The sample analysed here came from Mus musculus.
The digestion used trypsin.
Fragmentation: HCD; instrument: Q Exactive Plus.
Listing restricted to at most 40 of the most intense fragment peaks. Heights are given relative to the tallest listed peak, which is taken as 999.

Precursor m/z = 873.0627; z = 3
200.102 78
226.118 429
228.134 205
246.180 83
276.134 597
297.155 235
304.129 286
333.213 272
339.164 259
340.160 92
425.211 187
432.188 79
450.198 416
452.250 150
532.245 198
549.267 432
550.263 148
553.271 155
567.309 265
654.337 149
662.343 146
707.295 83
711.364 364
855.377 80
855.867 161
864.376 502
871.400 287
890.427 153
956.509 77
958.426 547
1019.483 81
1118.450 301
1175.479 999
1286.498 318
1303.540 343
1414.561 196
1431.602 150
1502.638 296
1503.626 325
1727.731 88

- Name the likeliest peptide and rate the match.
  SSFQVLNNPQAQQGC(cam)SC(cam)GSSFSVK 0.99

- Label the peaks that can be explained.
  200.10 = int. QA, 226.12 = int. PQ, 228.13 = int. QV, 246.18 = y2, 276.13 = int. FQ, 297.16 = int. PQA, 304.13 = b3-H2O, 333.21 = y3, 340.16 = int. NPQ, 425.21 = int. PQAQ, 432.19 = b4-H2O, 450.20 = b4, 532.25 = b5-NH3, 549.27 = b5, 553.27 = int. PQAQQ, 567.31 = y5, 654.34 = y6, 662.34 = b6, 707.30 = y13-H2O^2, 711.36 = y7, 855.38 = y16-H2O^2, 855.87 = y16-NH3^2, 864.38 = y16^2, 871.40 = y8, 890.43 = b8, 958.43 = y9, 1118.45 = y10, 1175.48 = y11, 1286.50 = y12-NH3, 1303.54 = y12, 1414.56 = y13-NH3, 1431.60 = y13, 1502.64 = y14, 1727.73 = y16

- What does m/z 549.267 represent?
  m/z 549.267 is identified as b5, representing the first 5 residues (SSFQV), charge 1+.

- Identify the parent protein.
  Iron-sulfur cluster assembly 2 homolog, mitochondrial (Isca2, Q9DCB8), residues 130 to 153.